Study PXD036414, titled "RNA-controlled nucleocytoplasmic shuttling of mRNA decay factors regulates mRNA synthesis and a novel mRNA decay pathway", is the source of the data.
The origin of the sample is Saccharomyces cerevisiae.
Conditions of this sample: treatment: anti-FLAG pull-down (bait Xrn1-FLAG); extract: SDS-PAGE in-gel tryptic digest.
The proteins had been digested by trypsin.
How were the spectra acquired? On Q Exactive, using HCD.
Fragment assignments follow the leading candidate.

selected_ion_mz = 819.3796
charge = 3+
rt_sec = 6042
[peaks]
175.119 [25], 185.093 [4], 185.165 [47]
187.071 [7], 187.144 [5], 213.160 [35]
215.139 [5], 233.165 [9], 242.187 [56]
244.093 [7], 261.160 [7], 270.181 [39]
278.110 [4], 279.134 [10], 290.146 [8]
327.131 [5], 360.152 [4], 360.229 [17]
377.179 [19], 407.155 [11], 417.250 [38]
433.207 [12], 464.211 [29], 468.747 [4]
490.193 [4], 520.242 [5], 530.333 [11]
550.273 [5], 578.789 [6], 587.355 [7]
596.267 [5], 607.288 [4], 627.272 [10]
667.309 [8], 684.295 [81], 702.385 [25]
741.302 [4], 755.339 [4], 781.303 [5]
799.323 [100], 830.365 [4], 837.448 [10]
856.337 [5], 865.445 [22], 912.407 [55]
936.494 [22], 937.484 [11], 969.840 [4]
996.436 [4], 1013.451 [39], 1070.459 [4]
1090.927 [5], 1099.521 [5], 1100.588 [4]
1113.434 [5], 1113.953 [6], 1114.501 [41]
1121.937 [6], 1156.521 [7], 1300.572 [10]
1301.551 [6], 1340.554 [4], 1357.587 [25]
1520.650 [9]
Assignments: 175.119 is y1 | 290.146 is y2 | 377.179 is y3 | 464.211 is y4 | 627.272 is y5 | 684.295 is y6 | 799.323 is y7 | 912.407 is y8 | 1013.451 is y9 | 1114.501 is y10 | 1300.572 is y12 | 1357.587 is y13 | 1520.650 is y14 | 270.181 is b2 | 417.250 is b3 | 530.333 is b4 | 587.355 is b5 | 702.385 is b6 | 865.445 is b7 | 360.152 is y3-NH3 | 996.436 is y9-NH3 | 1340.554 is y13-NH3 | 242.187 is a2 | 837.448 is a7 | 187.071 is internal GE | 187.144 is internal TI-CO | 215.139 is internal TI | 233.165 is internal IF-CO | 244.093 is internal GGE | 261.160 is internal IF | 407.155 is internal GDYA | 433.207 is internal FLGD
Leading candidate: (cam)-VIFLGDYAYGGETTIDGYSSDR
Match probability: 65%